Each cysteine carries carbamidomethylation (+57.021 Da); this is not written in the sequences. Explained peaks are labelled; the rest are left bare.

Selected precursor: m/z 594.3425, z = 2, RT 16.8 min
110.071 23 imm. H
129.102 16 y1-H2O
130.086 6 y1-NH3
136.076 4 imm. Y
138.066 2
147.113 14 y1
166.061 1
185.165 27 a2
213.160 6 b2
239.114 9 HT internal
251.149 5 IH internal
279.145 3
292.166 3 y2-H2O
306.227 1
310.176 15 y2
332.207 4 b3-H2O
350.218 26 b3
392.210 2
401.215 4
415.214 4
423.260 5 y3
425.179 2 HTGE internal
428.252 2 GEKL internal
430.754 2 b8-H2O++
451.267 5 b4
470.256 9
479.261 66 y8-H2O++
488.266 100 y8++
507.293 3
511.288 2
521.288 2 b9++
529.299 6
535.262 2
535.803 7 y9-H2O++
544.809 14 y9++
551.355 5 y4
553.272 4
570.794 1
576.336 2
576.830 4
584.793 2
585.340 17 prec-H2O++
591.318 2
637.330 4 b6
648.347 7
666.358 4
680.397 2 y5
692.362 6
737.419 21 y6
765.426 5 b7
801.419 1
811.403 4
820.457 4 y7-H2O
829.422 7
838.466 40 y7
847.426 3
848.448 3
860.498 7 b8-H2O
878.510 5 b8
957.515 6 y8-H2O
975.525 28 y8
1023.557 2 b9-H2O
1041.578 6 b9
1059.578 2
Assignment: VIHTGEKLYK (0.99)
Mods: none
Monoisotopic mass: 1186.6710 Da
Intensity explained: 85%

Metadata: The sample: run type: standard. These are HCD spectra. The sample consists of synthetic peptides.